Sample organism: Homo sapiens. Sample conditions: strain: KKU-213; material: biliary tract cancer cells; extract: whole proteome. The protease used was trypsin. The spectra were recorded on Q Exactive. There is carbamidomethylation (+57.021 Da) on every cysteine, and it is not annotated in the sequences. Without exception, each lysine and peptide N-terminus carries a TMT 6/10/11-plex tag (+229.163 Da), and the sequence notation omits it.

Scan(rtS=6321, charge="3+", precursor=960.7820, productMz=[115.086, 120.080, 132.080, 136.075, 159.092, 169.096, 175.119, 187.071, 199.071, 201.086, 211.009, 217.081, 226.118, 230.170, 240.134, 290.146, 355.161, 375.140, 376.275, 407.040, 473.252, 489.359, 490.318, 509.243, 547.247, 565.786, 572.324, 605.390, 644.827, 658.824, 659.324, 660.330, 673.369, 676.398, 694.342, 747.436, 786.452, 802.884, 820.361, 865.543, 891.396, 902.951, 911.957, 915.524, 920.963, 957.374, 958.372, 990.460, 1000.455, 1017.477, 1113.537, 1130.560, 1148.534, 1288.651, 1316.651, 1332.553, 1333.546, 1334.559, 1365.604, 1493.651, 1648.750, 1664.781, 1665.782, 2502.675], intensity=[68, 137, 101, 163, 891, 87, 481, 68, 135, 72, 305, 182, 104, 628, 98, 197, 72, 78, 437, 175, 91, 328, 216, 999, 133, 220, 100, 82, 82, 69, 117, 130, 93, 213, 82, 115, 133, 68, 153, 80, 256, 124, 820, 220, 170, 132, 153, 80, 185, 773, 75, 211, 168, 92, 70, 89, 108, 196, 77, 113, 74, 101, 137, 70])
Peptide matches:
* RGSENEDLWAESEGTVACLGAEDR | 99%
Formula: C115[13C]4H187N34[15N]O46S; Monoisotopic mass: 2879.3195 Da; Intensity explained: 52%; Backbone bonds with an ion: 12 of 23; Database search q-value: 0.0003; Protein match: Peroxisomal membrane protein PEX13 (PEX13, Q92968); Position in protein: 203-226; Taxon: Homo sapiens; Neutral mass: 2879.324 Da
Assigned peaks: y1 at 175.119, y2 at 290.146, y5 at 547.247, y6 at 660.330, y7 at 820.361, y8 at 891.396, y9 at 990.460, y11 at 1148.534, y14 at 1493.651, b7 at 1017.477, b7²⁺ at 509.243, b8 at 1130.560, b8²⁺ at 565.786, b9 at 1316.651, b9²⁺ at 658.824, b10²⁺ at 694.342, b7-NH3 at 1000.455, b8-NH3 at 1113.537, a9 at 1288.651, internal EG at 187.071, internal SE-H2O at 199.071, internal AE at 201.086, internal SE at 217.081, immonium W at 159.092, tag ion at 230.170